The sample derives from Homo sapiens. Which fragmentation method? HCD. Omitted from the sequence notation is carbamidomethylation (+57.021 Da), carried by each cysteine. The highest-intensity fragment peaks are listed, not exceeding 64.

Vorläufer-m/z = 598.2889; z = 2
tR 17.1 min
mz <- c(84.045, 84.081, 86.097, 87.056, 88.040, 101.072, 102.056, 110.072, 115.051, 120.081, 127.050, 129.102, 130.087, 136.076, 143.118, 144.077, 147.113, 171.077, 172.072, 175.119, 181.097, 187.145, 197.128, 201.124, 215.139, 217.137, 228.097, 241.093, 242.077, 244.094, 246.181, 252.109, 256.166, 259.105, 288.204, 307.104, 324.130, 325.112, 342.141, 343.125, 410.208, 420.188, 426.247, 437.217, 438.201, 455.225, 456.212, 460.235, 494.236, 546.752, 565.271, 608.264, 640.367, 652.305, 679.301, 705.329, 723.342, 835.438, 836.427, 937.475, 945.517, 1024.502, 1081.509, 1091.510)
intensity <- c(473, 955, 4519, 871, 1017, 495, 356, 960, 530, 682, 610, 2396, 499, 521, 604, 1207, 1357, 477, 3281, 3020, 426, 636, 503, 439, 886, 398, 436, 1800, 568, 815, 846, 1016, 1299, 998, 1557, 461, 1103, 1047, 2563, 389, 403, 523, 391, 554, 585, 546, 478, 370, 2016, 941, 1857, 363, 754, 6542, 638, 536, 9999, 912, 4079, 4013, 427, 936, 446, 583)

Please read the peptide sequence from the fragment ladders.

The precursor appears at m/z 598.2889 with charge 2+; its neutral mass is 1194.563 Da.

y series | from C-terminus | start H2O + H+ (19.018):
y1 175.119: +156.101 = R
y3 437.217: +262.098 = possibly D + F, or M + M (order not shown)
y4 494.236: +57.019 = G
y5 565.271: +71.035 = A
y6 652.305: +87.034 = S
y7 723.342: +71.037 = A
y8 836.427: +113.085 = L/I
y9 937.475: +101.048 = T
y10 1024.502: +87.027 = S
Step from the last y ion to MH+: 171.07 = possibly G + N (order not shown)

From a start of one proton (1.007), the b ions read from the N-terminal end:
b2 172.072: +171.065 = possibly G + N (order not shown)
b3 259.105: +87.033 = S

That gives [gap 171.065]STLASAG[gap 262.098]R; these steps do not settle the rest. Each L may be isoleucine.

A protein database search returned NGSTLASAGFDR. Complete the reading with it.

NG accounts for the 171.065 gap (calc. 171.064).
FD accounts for the 262.098 gap (calc. 262.095).
Calculated mass 1194.563 Da; observed 1194.563 Da.

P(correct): 99%
Fragment assignments: imm L/I (86.097), a1 (87.056), imm D (88.040), imm F (120.081), a2 (144.077), b2 (172.072), y1 (175.119), TL-CO internal (187.145), TL-H2O internal (197.128), TL internal (215.139), b3-H2O (241.093), b3-NH3 (242.077), b3 (259.105), b4-H2O (342.141), b4-NH3 (343.125), y8-NH3^2 (410.208), y3-NH3 (420.188), y3 (437.217), b5-H2O (455.225), b5-NH3 (456.212), y9-H2O^2 (460.235), y4 (494.236), y5 (565.271), y6 (652.305), y7-H2O (705.329), y7 (723.342), y8 (836.427), y9 (937.475), y10 (1024.502)